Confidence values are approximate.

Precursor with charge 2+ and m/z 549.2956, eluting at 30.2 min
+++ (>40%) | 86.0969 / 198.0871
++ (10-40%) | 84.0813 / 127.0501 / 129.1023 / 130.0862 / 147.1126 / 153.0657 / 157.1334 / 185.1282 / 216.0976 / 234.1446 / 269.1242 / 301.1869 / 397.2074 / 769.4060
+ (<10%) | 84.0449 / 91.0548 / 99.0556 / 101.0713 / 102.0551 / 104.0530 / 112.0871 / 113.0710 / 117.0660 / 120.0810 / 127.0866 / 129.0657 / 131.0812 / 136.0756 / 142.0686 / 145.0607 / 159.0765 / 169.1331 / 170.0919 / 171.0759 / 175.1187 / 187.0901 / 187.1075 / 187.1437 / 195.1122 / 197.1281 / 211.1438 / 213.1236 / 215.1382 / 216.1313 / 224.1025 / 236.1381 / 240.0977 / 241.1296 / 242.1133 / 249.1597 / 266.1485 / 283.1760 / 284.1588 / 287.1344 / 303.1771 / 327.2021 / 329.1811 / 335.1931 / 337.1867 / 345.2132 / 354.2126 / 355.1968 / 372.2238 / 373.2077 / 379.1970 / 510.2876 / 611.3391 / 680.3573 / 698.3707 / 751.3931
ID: GSAIASTIYSK (prob. 99%)
PTMs: none
Molecular formula: C48H80N12O17
Calculated mass: 1096.5764 Da
Mass error: +0.2 ppm
Explained intensity: 73%
Cleavages seen: 9 of 10
Species: Priestia megaterium
Measured neutral mass: 1096.577 Da
Order taken from the database: G1-S2
What each peak is: b3-H2O at 198.09, L/I immonium at 86.10, internal-AI-CO at 157.13, b3 at 216.10, y1-H2O at 129.10, K-NH3 immonium at 84.08, y2 at 234.14, y3 at 397.21, y1 at 147.11, y1-NH3 at 130.09, internal-AI at 185.13, y7 at 769.41, a4 at 301.19, b2-H2O at 127.05, b2 at 145.06, y6 at 698.37, a2 at 117.07, Y immonium at 136.08, y2-H2O at 216.13, internal-TI-CO at 187.14, y4 at 510.29, internal-TI at 215.14, y5 at 611.34, internal-TI-H2O at 197.13, internal-SA at 159.08, b4 at 329.18, y7-H2O at 751.39, y6-H2O at 680.36, internal-IAST at 373.21, y3-H2O at 379.20, internal-SA-CO at 131.08

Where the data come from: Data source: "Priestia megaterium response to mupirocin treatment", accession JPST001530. The analysed material came from Priestia megaterium NBRC 15308 = ATCC 14581. Recorded for this sample: strain: NBRC 15308 (ATCC 14581). Enzyme: trypsin. Spectra were acquired on Q Exactive.